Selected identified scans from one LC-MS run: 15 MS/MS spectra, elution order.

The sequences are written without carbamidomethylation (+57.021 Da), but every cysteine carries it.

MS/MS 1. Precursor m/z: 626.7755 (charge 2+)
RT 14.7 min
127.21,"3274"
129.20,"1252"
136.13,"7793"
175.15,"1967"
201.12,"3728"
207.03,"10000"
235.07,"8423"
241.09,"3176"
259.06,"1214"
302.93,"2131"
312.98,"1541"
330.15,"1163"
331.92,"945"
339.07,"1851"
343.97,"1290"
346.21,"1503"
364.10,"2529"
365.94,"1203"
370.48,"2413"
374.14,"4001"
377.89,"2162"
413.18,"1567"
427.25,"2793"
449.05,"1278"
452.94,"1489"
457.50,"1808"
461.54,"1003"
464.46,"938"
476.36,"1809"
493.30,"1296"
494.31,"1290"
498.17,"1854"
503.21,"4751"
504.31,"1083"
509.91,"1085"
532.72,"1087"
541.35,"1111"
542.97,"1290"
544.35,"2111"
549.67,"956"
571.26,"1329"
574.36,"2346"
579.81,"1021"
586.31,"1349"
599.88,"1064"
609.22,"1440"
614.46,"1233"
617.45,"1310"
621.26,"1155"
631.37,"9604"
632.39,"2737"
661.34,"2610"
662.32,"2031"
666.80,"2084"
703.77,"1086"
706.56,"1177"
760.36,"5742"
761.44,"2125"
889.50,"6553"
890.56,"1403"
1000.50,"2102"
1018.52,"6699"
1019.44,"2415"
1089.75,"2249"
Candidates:
#1 YAEEEGAEAQR, very high, 99%
Molecular formula: C51H77N15O22
Monoisotopic mass: 1251.5368 Da
Explained intensity: 50%
Peak annotations:
a2: 207.03
y6: 631.37
b2: 235.07
y9: 1018.52
y8: 889.50
y7: 760.36
y4: 503.21
y3: 374.14
y6 M+1: 632.39
b6-H2O: 661.34
b3: 364.10
y9 M+1: 1019.44
y5: 574.36
y7 M+1: 761.44
y1: 175.15
b3-H2O: 346.21
y8 M+1: 890.56
b4: 493.30
y9++: 509.91
y4 M+1: 504.31

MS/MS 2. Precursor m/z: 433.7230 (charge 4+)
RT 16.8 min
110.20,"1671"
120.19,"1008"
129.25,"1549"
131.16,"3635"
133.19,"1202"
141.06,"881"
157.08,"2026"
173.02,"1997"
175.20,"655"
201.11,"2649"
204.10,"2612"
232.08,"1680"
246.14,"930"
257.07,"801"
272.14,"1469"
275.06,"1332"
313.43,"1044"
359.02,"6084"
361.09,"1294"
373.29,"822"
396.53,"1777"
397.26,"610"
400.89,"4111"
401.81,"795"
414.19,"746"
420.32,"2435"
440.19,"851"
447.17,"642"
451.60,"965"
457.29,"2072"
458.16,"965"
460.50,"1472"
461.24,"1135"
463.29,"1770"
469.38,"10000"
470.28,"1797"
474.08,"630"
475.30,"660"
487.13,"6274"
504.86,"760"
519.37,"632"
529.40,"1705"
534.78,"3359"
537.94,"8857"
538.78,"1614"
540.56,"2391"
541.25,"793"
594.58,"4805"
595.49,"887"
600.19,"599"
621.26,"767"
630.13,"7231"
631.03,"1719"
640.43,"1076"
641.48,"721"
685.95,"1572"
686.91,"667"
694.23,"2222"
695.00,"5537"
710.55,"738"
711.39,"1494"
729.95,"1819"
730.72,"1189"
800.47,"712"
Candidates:
#1 LCAEAIHHAAERPTR, very high, 99%
Molecular formula: C72H118N26O22S
Monoisotopic mass: 1730.8635 Da
Explained intensity: 52%
Peak annotations:
y8++: 469.38
y9++ or b10++: 537.94
y11++: 630.13
y13+++: 487.13
y9+++ or b10+++: 359.02
y10++: 594.58
y7++: 400.89
y14+++: 540.56
y12++: 694.23
y1-H2O: 157.08
y13++: 729.95
y4: 529.40
H immonium: 110.20
y6-H2O: 711.39
y5-H2O or b6-H2O: 640.43
y8+++: 313.43
a2: 246.14
y3: 373.29
y7: 800.47
y1: 175.20
b4: 474.08

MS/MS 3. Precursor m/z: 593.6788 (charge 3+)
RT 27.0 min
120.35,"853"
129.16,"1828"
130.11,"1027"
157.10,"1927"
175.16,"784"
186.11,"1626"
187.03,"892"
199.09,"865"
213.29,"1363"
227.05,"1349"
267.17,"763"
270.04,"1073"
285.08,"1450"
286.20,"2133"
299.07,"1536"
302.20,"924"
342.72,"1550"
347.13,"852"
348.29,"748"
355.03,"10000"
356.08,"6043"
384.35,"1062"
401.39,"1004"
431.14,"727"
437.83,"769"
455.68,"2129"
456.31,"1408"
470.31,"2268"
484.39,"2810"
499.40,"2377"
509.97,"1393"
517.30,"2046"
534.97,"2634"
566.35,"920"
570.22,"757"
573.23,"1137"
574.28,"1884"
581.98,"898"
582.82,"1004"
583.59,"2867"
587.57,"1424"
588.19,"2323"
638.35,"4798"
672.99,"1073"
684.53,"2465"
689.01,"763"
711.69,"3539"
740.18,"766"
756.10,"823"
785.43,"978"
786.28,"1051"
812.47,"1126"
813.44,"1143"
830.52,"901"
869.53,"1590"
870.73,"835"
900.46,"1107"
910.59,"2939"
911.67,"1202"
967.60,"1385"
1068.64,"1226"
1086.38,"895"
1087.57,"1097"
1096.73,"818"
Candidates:
#1 RLVTLQTGPEGKPVQR, very high, 99%
Molecular formula: C77H135N25O23
Monoisotopic mass: 1778.0163 Da
Explained intensity: 33%
From protein: Succinate--CoA ligase [ADP-forming] subunit beta (mtkA, A0A1S1P402)
Peak annotations:
b6: 711.69
y8: 910.59
b5: 583.59
y10++: 534.97
y6: 684.53
y4: 499.40
b4: 470.31
y2-NH3: 286.20
y1-H2O: 157.10
a1: 129.16
b8: 869.53
y9: 967.60
y10: 1068.64
y8 M+1: 911.67
y7: 813.44
y3-H2O: 384.35
b5-NH3: 566.35
b8 M+1: 870.73
y1: 175.16

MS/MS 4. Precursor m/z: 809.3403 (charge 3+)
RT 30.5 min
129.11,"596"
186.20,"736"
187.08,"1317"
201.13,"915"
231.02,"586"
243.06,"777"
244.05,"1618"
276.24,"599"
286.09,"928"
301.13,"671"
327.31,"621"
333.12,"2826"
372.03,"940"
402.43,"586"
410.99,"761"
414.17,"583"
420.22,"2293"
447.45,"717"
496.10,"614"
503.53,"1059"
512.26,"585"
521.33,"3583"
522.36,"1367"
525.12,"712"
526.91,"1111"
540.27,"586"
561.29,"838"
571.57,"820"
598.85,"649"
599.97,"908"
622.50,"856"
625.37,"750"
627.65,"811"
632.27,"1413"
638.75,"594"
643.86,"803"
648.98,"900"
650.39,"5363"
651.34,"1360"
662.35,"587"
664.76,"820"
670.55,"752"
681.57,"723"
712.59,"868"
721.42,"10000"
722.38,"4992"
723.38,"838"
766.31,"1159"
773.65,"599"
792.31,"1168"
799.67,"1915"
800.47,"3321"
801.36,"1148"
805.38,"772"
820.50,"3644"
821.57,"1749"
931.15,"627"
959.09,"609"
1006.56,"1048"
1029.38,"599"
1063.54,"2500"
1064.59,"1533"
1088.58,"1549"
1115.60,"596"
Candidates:
#1 ANGEASEEEESTEGGEVAETSGTR, very high, 99%
Molecular formula: C93H148N28O48
Monoisotopic mass: 2425.0001 Da
Explained intensity: 54%
From protein: RNA polymerase sigma factor RpoD (rpoD, A0A2N9AYB8)
Peak annotations:
y7: 721.42
y6: 650.39
y7 M+1: 722.38
y8: 820.50
y5: 521.33
y3: 333.12
y11: 1063.54
y4: 420.22
y8 M+1: 821.57
y11 M+1: 1064.59
y6-H2O: 632.27
y5 M+1: 522.36
y6 M+1: 651.34
y10: 1006.56
b3: 243.06
y8++: 410.99
b2: 186.20
b10-NH3: 1029.38
y2: 276.24
b6-H2O: 512.26

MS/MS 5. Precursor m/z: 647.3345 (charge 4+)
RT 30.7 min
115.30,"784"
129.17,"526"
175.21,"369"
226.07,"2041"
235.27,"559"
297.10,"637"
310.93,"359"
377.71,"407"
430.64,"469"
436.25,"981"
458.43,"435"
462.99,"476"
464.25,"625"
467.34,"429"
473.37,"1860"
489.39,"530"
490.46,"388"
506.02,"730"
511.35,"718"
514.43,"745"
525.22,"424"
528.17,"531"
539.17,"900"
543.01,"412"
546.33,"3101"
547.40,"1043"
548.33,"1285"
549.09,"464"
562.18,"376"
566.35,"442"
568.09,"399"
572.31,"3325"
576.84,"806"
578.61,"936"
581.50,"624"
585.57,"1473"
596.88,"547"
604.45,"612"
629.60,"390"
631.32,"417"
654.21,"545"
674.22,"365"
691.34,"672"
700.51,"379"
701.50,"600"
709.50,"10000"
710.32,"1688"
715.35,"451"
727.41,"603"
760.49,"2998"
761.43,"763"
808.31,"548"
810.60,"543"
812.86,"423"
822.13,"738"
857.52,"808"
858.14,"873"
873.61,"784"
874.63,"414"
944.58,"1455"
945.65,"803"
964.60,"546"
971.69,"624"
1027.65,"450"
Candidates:
#1 VYKGAAHPHEAQQPQALDVGSLNR, very high, 99%
Molecular formula: C112H176N36O35
Monoisotopic mass: 2585.3099 Da
Explained intensity: 52%
From protein: Large ribosomal subunit protein uL13 (rplM, A9W605)
Peak annotations:
b13++: 709.50
b16+++ or b6-H2O: 572.31
y5: 546.33
y7: 760.49
y11++: 585.57
y9: 944.58
b15+++: 548.33
y5 M+1: 547.40
b16++: 857.52
y9 M+1: 945.65
y8: 873.61
y7 M+1: 761.43
b15++: 822.13
b18++: 971.69
b7: 727.41
a2: 235.27
y4: 489.39
y8 M+1: 874.63
y1: 175.21

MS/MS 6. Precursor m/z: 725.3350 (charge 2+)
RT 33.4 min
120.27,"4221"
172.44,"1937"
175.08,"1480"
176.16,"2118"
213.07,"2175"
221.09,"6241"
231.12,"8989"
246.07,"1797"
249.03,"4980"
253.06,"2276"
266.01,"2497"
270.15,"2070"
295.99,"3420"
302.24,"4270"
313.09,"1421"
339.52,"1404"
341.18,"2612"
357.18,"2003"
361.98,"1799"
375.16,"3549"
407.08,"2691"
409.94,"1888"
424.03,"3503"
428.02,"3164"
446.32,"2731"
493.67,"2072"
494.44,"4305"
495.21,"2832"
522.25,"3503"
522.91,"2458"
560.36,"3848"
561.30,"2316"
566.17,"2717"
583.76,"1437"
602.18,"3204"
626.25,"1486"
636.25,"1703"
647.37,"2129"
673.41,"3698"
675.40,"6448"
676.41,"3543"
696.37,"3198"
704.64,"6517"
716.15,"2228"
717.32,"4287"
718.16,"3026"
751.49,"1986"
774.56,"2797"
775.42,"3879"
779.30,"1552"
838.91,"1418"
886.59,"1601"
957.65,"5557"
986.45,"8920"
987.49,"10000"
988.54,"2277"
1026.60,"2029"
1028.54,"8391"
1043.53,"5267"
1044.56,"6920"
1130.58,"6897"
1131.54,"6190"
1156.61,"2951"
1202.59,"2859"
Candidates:
#1 FTASGPDVDGQEAR, very high, 99%
Molecular formula: C60H92N18O24
Monoisotopic mass: 1448.6532 Da
Explained intensity: 39%
Peak annotations:
b2-H2O: 231.12
y9: 986.45
y11: 1130.58
y6: 675.40
a2: 221.09
y11 M+1: 1131.54
y10: 1043.53
b2: 249.03
b3-H2O: 302.24
b8: 775.42
y5: 560.36
y3: 375.16
y10++: 522.25
y7: 774.56
b5-H2O: 446.32
b6: 561.30
y10-NH3: 1026.60
y3-H2O: 357.18
y2: 246.07
y1: 175.08

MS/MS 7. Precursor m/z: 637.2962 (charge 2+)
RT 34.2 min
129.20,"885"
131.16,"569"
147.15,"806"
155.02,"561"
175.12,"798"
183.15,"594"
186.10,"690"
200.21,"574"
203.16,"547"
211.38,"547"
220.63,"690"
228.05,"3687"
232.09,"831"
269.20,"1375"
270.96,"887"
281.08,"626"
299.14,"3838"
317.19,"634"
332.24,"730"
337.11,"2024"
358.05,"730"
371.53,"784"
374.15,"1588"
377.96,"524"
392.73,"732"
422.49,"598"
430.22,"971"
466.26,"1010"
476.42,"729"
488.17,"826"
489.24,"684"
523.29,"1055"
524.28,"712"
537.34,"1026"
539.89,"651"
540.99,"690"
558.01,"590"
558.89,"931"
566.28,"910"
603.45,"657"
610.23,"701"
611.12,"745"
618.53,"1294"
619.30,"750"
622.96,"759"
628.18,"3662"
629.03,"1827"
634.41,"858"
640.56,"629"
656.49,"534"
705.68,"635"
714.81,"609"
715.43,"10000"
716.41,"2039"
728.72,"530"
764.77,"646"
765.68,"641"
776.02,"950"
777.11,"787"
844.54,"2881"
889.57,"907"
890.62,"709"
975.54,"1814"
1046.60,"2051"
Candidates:
#1 LNAMEPEDAAGR, very high, 99%
Molecular formula: C51H84N16O20S
Monoisotopic mass: 1272.5769 Da
Explained intensity: 51%
From protein: Nodulation protein L (maa, A0A1S1NW61)
Peak annotations:
y7: 715.43
b3: 299.14
b2: 228.05
precursor-H2O++: 628.18
y8: 844.54
y10: 1046.60
y7 M+1: 716.41
y9: 975.54
y4: 374.15
y6: 618.53
b4: 430.22
y2: 232.09
y9++: 488.17
y1: 175.12
b3-H2O: 281.08
a2: 200.21
b6: 656.49

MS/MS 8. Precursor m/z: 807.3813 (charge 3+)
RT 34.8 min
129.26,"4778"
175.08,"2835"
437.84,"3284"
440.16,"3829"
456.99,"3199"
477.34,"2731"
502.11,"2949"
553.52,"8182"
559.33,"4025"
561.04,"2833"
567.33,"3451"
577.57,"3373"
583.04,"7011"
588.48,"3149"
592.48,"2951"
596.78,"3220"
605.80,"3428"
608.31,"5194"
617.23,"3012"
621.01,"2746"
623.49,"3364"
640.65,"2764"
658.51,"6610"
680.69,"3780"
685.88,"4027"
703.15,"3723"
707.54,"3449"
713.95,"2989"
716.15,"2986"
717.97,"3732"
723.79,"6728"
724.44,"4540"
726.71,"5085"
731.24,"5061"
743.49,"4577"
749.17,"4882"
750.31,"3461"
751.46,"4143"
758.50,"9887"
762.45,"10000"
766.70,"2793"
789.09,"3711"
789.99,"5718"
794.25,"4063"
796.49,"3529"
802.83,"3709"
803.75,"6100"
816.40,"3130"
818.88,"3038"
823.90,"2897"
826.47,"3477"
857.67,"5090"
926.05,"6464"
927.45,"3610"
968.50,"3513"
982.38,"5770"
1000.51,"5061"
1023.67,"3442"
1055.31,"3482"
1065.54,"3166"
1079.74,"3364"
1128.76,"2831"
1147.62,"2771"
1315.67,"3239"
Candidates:
#1 NDQVLHHDGDLAHAASGDGYTVK, very high, 99%
Molecular formula: C102H154N32O37
Monoisotopic mass: 2419.1153 Da
Explained intensity: 31%
Peak annotations:
b14++: 762.45
y11++: 553.52
b12++: 658.51
y18++: 926.05
y19++: 982.38
y17++: 857.67
b13++: 726.71
y15++ or y21+++: 731.24
y14++: 703.15
y16++: 789.09
b18++: 927.45
y10: 968.50
y8: 826.47
y5: 567.33
b6: 707.54
b12: 1315.67
b22-H2O++: 1128.76

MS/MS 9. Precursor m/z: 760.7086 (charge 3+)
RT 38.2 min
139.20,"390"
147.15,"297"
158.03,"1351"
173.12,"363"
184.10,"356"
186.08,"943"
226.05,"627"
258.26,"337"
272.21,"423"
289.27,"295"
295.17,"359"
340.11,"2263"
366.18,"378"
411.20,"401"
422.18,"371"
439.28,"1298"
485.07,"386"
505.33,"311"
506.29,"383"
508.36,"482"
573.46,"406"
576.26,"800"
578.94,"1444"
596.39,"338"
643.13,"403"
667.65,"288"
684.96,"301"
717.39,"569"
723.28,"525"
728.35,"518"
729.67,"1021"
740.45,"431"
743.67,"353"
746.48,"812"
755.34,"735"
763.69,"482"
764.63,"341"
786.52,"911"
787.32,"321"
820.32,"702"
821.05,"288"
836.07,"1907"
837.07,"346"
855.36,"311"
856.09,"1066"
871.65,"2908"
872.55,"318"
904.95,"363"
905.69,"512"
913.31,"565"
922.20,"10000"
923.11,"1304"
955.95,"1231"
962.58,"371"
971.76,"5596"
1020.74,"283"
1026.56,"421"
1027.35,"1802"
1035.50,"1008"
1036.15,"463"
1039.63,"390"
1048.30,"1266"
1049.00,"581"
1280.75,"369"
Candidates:
#1 NAGQTVALASSGKADEVENYQK, high, 90%
Molecular formula: C95H154N28O37
Monoisotopic mass: 2279.1030 Da
Explained intensity: 30%
From protein: HAD family hydrolase (KEC54_22460, A0AAX3WCC0)
Peak annotations:
b19++: 922.20
a2: 158.03
y20++: 1048.30
y18++: 955.95
b2: 186.08
b8: 755.34
b3-NH3: 226.05
y11: 1280.75
y17++: 904.95
y16++: 855.36
y1: 147.15

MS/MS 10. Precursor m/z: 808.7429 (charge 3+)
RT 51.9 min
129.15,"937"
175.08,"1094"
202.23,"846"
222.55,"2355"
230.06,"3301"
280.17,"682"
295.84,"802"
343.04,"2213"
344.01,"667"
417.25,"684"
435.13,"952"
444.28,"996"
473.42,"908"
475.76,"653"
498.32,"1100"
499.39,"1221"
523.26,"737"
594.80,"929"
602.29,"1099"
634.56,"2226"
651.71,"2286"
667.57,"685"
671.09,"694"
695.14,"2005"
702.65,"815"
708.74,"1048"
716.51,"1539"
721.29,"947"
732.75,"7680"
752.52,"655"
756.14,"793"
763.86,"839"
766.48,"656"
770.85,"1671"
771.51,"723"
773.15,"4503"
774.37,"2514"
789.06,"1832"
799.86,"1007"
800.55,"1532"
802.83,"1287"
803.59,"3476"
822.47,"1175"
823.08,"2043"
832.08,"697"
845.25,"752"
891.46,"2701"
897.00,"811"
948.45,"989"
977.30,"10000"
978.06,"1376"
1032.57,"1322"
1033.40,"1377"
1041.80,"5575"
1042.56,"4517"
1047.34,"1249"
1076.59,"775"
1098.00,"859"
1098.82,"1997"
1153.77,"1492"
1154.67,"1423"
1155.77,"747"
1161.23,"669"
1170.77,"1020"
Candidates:
#1 NDIEGDHVIVLTTGQASDDRLR, very high, 99%
Molecular formula: C100H166N32O38
Monoisotopic mass: 2423.2041 Da
Explained intensity: 45%
Peak annotations:
y18++: 977.30
b14++ or y20+++: 732.75
y19++: 1041.80
y14++: 773.15
b2: 230.06
y16++: 891.46
b3: 343.04
y21+++: 770.85
y13++: 716.51
y19-H2O++: 1032.57
precursor-H2O+++: 802.83
y15++: 822.47
y1: 175.08
y3: 444.28
y17++: 948.45
y20++: 1098.00
a2: 202.23
y4++: 280.17

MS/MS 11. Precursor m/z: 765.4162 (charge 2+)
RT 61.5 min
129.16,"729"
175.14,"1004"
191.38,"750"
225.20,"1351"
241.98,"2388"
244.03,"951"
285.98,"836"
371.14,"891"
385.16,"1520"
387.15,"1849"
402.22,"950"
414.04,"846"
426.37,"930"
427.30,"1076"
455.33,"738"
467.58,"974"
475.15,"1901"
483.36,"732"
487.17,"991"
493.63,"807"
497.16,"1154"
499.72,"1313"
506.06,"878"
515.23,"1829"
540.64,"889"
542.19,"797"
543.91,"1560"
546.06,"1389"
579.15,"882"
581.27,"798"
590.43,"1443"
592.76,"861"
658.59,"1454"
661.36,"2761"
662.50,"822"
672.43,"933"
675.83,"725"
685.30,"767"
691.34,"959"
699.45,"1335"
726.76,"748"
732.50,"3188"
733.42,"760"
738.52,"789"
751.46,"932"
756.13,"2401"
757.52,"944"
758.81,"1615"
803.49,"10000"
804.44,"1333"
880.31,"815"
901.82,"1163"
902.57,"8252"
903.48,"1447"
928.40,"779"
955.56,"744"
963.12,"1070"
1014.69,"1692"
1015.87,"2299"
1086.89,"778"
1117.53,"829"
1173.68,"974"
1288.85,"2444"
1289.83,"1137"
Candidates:
#1 IQDSALVAAATLSNR, very high, 99%
Molecular formula: C64H112N20O23
Monoisotopic mass: 1528.8209 Da
Explained intensity: 55%
From protein: Chaperone protein ClpB (clpB, B7L2I0)
Peak annotations:
y8: 803.49
y9: 902.57
y7: 732.50
y6: 661.36
y13: 1288.85
b2: 241.98
y10: 1015.87
b5: 515.23
y11++: 543.91
y9 M+1: 903.48
y5: 590.43
b2-NH3: 225.20
y8 M+1: 804.44
b5-H2O: 497.16
y13 M+1: 1289.83
b4-NH3: 427.30
y1: 175.14
a5: 487.17
y12: 1173.68
y8++: 402.22
b4-H2O: 426.37
y6 M+1: 662.50
y11: 1086.89
y7 M+1: 733.42

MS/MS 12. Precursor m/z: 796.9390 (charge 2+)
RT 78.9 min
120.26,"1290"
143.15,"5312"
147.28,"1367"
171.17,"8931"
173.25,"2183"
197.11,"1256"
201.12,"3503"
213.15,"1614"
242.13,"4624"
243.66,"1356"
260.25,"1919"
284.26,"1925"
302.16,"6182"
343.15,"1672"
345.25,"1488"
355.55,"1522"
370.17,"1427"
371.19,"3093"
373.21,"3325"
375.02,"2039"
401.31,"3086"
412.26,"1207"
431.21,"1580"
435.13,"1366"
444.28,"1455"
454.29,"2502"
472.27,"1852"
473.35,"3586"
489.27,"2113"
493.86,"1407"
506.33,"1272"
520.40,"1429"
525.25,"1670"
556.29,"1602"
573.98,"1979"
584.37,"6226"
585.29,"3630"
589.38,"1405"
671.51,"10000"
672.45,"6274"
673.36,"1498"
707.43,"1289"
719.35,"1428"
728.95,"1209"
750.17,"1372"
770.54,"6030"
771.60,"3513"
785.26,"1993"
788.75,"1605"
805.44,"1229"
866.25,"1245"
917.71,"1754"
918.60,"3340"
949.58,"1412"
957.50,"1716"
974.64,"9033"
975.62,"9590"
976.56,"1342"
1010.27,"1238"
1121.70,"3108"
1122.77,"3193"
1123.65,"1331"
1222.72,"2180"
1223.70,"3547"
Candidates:
#1 AVAETFGFVSPVQIK, very high, 99%
Molecular formula: C75H117N17O21
Monoisotopic mass: 1591.8610 Da
Explained intensity: 44%
Peak annotations:
y6: 671.51
y9: 974.64
b2: 171.17
y5: 584.37
y7: 770.54
a2: 143.15
b3: 242.13
y7 M+1: 771.60
y10: 1121.70
b4: 371.19
b5-H2O: 454.29
y11: 1222.72
y2: 260.25
b5: 472.27
y8: 917.71
a4: 343.15
a5: 444.28
y1: 147.28
F immonium: 120.26
b8-H2O: 805.44

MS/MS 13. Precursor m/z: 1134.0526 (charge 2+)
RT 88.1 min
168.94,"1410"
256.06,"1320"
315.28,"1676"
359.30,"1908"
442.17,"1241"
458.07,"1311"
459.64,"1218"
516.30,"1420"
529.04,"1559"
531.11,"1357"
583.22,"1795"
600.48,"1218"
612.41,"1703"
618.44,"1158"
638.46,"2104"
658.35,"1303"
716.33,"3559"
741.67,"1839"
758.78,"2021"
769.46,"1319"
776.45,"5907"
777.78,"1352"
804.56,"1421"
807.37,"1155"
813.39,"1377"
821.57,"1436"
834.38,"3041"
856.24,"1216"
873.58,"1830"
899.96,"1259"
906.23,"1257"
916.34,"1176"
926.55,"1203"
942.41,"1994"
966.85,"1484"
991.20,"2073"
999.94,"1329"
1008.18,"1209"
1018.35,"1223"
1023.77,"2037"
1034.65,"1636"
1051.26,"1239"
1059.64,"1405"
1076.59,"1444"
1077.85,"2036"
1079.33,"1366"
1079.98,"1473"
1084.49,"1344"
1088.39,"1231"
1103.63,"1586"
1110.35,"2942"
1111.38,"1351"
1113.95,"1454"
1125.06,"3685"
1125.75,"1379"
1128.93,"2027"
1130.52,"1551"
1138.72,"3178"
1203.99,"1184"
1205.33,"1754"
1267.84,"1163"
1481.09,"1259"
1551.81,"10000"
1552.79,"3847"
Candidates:
#1 LSNATNDPGMKDMWSFLIAR, high, 90%
Molecular formula: C99H155N27O30S2
Monoisotopic mass: 2266.0875 Da
Explained intensity: 37%
Peak annotations:
y13: 1551.81
y13++: 776.45
y13 M+1: 1552.79
precursor-H2O++: 1125.06
b7: 716.33
y9: 1138.72
y14++: 834.38
y8: 1023.77
y19++: 1077.85
y3: 359.30
b6-H2O: 583.22
b3: 315.28
b8: 813.39

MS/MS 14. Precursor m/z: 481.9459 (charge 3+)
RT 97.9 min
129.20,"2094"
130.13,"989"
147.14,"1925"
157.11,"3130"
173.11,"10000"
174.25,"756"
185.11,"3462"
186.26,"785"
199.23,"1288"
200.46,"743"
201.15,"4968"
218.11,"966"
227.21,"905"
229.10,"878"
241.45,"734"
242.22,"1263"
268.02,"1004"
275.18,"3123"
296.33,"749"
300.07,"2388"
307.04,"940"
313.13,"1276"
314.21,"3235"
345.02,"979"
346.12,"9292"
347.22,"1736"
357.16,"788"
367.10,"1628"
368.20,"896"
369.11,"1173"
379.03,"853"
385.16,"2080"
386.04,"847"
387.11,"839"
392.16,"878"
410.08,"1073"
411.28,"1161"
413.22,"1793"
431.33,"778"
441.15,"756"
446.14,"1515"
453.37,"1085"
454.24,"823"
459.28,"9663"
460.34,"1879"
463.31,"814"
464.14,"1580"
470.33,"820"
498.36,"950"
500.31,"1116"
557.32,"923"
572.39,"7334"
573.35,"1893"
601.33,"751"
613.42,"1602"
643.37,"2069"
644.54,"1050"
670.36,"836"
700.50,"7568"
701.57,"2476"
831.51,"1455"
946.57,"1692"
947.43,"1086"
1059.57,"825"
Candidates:
#1 SLLALDMGALIAGAK, very high, 99%
Molecular formula: C64H114N16O19S
Monoisotopic mass: 1442.8167 Da
Explained intensity: 63%
From protein: Chaperone protein ClpB (clpB, B7L2I0)
Peak annotations:
a2: 173.11
y5: 459.28
y4: 346.12
y8: 700.50
y6: 572.39
b2: 201.15
b3: 314.21
y3: 275.18
y8 M+1: 701.57
b4: 385.16
y7: 643.37
y1: 147.14
y6 M+1: 573.35
y5 M+1: 460.34
y10: 946.57
b6 or y13-H2O++: 613.42
y9: 831.51
y10 M+1: 947.43
y7 M+1: 644.54
y2: 218.11
b5: 498.36
y11: 1059.57
a5: 470.33
y5-H2O: 441.15
b3-H2O: 296.33

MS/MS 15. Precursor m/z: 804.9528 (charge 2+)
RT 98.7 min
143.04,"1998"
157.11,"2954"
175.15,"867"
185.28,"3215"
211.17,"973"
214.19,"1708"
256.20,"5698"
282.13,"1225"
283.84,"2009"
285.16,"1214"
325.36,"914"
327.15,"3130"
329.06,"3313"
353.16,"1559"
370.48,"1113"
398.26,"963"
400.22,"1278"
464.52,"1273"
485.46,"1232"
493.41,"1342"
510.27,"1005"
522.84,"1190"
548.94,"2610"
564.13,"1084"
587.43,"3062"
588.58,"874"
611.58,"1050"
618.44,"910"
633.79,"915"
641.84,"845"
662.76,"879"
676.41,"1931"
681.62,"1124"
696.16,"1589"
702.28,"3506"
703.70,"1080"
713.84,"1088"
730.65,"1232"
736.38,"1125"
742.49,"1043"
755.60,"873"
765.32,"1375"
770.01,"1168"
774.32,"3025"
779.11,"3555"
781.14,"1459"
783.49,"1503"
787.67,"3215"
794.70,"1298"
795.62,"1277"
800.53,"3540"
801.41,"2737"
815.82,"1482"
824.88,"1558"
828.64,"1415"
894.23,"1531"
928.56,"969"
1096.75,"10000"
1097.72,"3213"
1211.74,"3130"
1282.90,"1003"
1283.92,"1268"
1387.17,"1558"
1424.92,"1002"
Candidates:
#1 ALAAADPALLDALLDR, very high, 99%
Molecular formula: C71H121N19O23
Monoisotopic mass: 1607.8883 Da
Explained intensity: 43%
From protein: Uroporphyrinogen decarboxylase (hemE, A0AAX3WLZ1)
Peak annotations:
y10: 1096.75
b3: 256.20
y6: 702.28
b2: 185.28
y10 M+1: 1097.72
b4: 327.15
y11: 1211.74
y5: 587.43
a2 or y1-H2O: 157.11
y10++: 548.94
b9: 794.70
a6: 485.46
b8: 681.62
y12: 1282.90
y14: 1424.92
y8: 928.56
b5: 398.26
y5 M+1: 588.58
y1: 175.15
y12++: 641.84

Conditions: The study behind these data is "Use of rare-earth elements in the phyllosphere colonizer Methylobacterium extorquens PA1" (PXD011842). Source species: Methylorubrum extorquens PA1. Conditions of this sample: strain: PA1; material: bacterial cells; setting: in planta (Arabidopsis thaliana phyllosphere). Protease for the digest: trypsin. MS/MS on Orbitrap Fusion, fragmentation by HCD. Expect fragment mass errors of up to 0.5 m/z.